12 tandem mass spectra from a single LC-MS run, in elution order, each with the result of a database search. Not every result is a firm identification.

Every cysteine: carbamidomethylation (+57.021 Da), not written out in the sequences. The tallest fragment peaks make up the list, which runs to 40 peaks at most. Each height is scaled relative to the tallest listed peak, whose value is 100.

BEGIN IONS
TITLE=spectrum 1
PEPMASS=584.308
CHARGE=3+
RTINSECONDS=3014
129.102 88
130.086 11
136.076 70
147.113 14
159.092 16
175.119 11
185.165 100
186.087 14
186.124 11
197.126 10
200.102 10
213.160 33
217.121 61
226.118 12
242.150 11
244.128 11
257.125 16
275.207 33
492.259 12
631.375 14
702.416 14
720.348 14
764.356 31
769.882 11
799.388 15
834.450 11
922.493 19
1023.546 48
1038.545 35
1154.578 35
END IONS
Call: VLGAAGQMTGYAAGIDKK
Conf.: 90%
Protein: Methylated-DNA--protein-cysteine methyltransferase (IGS65_000505, A0AAX1K6Z8)
Location: 134-151
Fragment assignments: y1-H2O 129.102, y1-NH3 130.086, Y immonium 136.076, y1 147.113, a2 185.165, internal GQ 186.087, internal GAA 200.102, b2 213.160, internal LGA 242.150, internal DK 244.128, internal AGQ 257.125, y2 275.207, y6 631.375, y7 702.416, y16++ 769.882, y9 922.493, y10 1023.546, y11 1154.578

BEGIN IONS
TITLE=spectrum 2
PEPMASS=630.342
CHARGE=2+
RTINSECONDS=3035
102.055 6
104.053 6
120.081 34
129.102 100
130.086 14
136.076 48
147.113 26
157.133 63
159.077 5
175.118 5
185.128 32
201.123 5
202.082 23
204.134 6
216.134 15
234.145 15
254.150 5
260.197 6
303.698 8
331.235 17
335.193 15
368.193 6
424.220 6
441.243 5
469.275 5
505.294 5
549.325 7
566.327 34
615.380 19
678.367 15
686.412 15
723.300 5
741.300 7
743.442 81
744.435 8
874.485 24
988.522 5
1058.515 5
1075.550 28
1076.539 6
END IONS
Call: ALSNMGAGNIALK
Conf.: 99%
Protein: 3-oxoacyl-[acyl-carrier-protein] synthase 2 (fabF, A0AAX1K2D4)
Location: 138-150
Fragment assignments: M immonium 104.053, y1-H2O 129.102, y1-NH3 130.086, y1 147.113, a2 157.133, b2 185.128, internal LS 201.123, internal SN 202.082, b3-H2O 254.150, y2 260.197, y3 331.235, b4-H2O 368.193, y6 615.380, y7 686.412, y8 743.442, y9 874.485, y10 988.522, y11-NH3 1058.515, y11 1075.550

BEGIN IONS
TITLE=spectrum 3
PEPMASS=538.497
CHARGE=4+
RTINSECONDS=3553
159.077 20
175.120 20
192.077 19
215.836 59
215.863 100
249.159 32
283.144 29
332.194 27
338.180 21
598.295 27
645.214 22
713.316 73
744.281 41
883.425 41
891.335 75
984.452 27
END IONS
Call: MM[+15.9949]NHDVFYLTGLDEHGQK
Conf.: 45%
Could also be: M[+15.9949]MNHDVFYLTGLDEHGQK (40%)
Protein: Methionine--tRNA ligase (metG, A0AAX1K2M5)
Location: 40-57
Fragment assignments (first sequence): internal TG 159.077, y3 332.194, y5 598.295, b5 645.214, y6 713.316, b6 744.281, y8 883.425, b7 891.335

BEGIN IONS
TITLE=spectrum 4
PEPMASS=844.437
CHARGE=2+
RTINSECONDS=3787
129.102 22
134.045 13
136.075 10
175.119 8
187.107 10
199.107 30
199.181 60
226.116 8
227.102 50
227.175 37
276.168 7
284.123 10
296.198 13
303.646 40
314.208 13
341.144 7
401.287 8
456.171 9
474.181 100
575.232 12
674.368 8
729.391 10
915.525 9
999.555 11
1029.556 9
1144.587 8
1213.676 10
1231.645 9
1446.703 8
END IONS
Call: QLNTSDNIQTGDLLR
Conf.: 90%
Protein: LTA synthase family protein (IGS65_004215, A0AAX1K4M8)
Location: 627-641
Fragment assignments: y1 175.119, y3 401.287, y8 915.525, y9 1029.556, y10 1144.587, y11 1231.645, y13 1446.703

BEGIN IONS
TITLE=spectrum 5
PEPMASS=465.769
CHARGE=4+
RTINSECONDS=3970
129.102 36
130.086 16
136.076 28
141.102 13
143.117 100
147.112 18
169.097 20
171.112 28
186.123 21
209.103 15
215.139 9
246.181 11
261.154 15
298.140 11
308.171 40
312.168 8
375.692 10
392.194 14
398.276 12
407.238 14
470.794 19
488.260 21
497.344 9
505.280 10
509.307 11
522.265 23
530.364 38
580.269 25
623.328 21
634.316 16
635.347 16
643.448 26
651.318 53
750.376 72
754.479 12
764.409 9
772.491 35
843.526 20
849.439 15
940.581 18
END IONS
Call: AVVAHVDIDPAEIGKVVK
Conf.: 90%
Protein: Acetolactate synthase (IGS65_006660, A0AAX1K113)
Location: 302-319
Fragment assignments: y1-H2O 129.102, y1-NH3 130.086, a2 143.117, y1 147.112, b2 171.112, y2 246.181, internal PAE 298.140, internal VAH 308.171, internal IGKV 398.276, internal VVAH 407.238, y9++ 470.794, y5 530.364, y6 643.448, y7-H2O 754.479, y7 772.491, y8 843.526, y9 940.581
Probably mixed in: SRPFYLEIMNK, charge 3, m/z 466.58; its peaks: y2 261.154, y3 392.194, b4 488.260, y4 505.280, b6 764.409

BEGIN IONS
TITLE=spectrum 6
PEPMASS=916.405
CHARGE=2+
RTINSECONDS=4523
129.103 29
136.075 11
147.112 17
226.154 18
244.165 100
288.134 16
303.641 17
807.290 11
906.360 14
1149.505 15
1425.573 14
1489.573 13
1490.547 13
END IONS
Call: GTFMM[+15.9949]VFDHYEDVPK
Conf.: 45%
Could also be: GTFM[+15.9949]MVFDHYEDVPK (40%)
Protein: Elongation factor G (fusA, Q8DVV4)
Location: 665-679
Fragment assignments (first sequence): y1-H2O 129.103, Y immonium 136.075, y1 147.112, y2-H2O 226.154, y2 244.165, b3-H2O 288.134, y9 1149.505, b12-CH4SO 1425.573, b12 1489.573

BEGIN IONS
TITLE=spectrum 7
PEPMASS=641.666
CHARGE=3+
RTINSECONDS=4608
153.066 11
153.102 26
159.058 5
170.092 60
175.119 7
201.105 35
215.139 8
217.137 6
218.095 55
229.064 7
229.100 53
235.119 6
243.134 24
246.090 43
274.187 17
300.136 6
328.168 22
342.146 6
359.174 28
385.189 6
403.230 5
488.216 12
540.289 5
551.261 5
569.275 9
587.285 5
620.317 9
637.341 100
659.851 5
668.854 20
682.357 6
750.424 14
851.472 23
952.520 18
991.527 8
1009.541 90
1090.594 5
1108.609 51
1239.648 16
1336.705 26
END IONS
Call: NMIEVPMVGTTIPHEVR
Conf.: 99%
Protein: Small ribosomal subunit protein uS5 (rpsE, P59125)
Location: 69-85
Fragment assignments: y1 175.119, internal PM-CO 201.105, internal TI 215.139, a2 218.095, b2-NH3 229.064, internal PM 229.100, internal PH 235.119, internal IE 243.134, b2 246.090, y2 274.187, internal VPM 328.168, b3-NH3 342.146, b3 359.174, internal PMVG 385.189, y3 403.230, b4 488.216, y4 540.289, b5-H2O 569.275, b5 587.285, y5-NH3 620.317, y5 637.341, y12-H2O++ 659.851, y12++ 668.854, y6 750.424, y7 851.472, y8 952.520, y9-H2O 991.527, y9 1009.541, y10-H2O 1090.594, y10 1108.609, y11 1239.648, y12 1336.705

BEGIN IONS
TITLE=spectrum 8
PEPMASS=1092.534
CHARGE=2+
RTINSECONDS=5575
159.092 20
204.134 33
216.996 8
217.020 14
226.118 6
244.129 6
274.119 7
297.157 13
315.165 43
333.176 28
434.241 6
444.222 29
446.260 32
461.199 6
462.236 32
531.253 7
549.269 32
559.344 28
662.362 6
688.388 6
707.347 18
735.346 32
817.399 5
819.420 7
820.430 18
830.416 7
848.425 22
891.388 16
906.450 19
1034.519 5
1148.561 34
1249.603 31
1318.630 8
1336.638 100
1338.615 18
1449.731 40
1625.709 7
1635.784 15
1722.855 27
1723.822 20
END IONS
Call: ADKFSWISTGGGASMELLEGK
Conf.: 99%
Protein: Phosphoglycerate kinase (pgk, Q8DVV2)
Location: 367-387
Fragment assignments: W immonium 159.092, y2 204.134, internal DK 244.129, internal SW 274.119, b3-H2O 297.157, b3 315.165, y3 333.176, a4 434.241, b4-H2O 444.222, y4 446.260, b4 462.236, b5-H2O 531.253, b5 549.269, y5 559.344, y6 688.388, a6 707.347, b6 735.346, y7 819.420, a7 820.430, b7-H2O 830.416, b7 848.425, y8 906.450, y10 1034.519, y12 1148.561, y13 1249.603, y14-H2O 1318.630, y14 1336.638, y15 1449.731, b16 1625.709, y16 1635.784, y17 1722.855

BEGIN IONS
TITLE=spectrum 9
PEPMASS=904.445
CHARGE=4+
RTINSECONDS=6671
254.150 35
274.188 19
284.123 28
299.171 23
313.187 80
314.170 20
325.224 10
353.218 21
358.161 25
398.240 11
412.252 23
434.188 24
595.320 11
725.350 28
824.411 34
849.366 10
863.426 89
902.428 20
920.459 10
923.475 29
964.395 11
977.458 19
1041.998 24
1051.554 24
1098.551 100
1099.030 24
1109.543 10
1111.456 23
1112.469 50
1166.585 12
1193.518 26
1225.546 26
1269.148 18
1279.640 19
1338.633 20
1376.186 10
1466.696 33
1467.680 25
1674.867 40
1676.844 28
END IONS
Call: AEIYTNDLGTDILIEDIPADYLDQAKEYREK
Conf.: 90%
Protein: Elongation factor G (fusA, Q8DVV4)
Location: 183-213
Fragment assignments: internal PAD 284.123, b3 314.170, internal IED 358.161, y4 595.320, y14++ 863.426, b8-H2O 902.428, b9 977.458, y17++ 1041.998, y8 1051.554, y18++ 1098.551, y9 1166.585, b11 1193.518, y21++ 1269.148, y10 1279.640
Probably mixed in: IAQVVGPVVDVAFATDDKLPEINNALVVYKDGDK, charge 4, m/z 903.99; its peaks: b3 313.187, b4 412.252, y4 434.188, y6 725.350, y7 824.411, y15 1674.867

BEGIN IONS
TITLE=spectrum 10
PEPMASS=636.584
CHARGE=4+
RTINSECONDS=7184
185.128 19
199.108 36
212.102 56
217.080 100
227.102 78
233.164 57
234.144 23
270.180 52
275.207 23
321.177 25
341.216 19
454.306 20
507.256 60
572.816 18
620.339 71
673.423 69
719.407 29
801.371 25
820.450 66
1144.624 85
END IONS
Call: FLNTLDNIGNAPEPNLTVLWSSK
Conf.: 90%
Protein: Formate acetyltransferase (pfl, Q59934)
Location: 351-373
Fragment assignments: internal PE-CO 199.108, internal PN 212.102, internal PE 227.102, a2 233.164, y2 234.144, y3 321.177, y4 507.256, y10++ 572.816, y5 620.339, y6 719.407, b7-NH3 801.371, y7 820.450, y10 1144.624

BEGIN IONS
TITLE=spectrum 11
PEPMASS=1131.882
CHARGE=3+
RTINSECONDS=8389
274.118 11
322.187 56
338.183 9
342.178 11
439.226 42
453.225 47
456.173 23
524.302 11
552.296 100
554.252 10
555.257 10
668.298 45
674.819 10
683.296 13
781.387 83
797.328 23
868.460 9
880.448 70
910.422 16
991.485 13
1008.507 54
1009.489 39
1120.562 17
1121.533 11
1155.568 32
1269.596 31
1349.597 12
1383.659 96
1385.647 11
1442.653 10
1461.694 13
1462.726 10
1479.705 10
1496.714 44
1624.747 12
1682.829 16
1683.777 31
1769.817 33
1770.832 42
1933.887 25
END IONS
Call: AHLMVPQDDINNLYSWLNNFQVLNDTYR
Conf.: 99%
Protein: phosphoenolpyruvate carboxykinase (ATP) (IGS65_001645, A0AAX1K3W5)
Location: 137-164
Fragment assignments: internal SW 274.118, b3 322.187, y2 338.183, internal INN 342.178, y3 439.226, b4 453.225, internal PQDD 456.173, a5 524.302, b5 552.296, y4 554.252, y5 668.298, b12++ 674.819, internal PQDDIN 683.296, y6 781.387, y7 880.448, y8-NH3 991.485, y8 1008.507, b10 1120.562, y9 1155.568, y11 1383.659, b13 1461.694, y12-NH3 1479.705, b14 1624.747, y13 1682.829

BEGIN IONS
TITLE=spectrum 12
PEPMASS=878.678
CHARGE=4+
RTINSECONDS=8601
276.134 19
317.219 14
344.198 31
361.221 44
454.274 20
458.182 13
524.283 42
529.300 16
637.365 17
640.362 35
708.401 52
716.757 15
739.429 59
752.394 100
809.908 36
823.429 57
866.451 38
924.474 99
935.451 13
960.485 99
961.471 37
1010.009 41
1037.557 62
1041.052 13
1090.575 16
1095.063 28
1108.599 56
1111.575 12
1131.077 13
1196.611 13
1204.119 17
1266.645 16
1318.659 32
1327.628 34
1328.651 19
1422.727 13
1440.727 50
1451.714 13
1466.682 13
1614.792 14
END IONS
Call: STINLFNSMGDVGGNAATFYANGTALTDALYSVR
Conf.: 90%
Protein: YfhO family protein (IGS65_007125, A0AAX1K1T0)
Location: 613-646
Fragment assignments: y3-NH3 344.198, y3 361.221, y4 524.283, b5 529.300, y5 637.365, y6 708.401, y7 823.429, y8 924.474, y9 1037.557, y10-H2O 1090.575, y10 1108.599, y12 1266.645, y15 1614.792

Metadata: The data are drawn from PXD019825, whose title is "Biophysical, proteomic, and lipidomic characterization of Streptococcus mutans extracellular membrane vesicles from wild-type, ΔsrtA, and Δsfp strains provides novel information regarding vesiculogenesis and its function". The sample material stems from Streptococcus mutans serotype C. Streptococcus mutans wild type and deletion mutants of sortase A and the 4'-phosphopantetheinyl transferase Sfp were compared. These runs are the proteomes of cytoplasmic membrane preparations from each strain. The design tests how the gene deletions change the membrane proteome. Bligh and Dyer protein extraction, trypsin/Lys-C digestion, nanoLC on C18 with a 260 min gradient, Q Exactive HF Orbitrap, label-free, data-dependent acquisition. Recorded for this sample: material: cytoplasmic membrane; medium: Terleckyj defined medium; genotype: srtA deletion. The protein sample was treated with trypsin for digestion. The measurements were made on Q Exactive HF.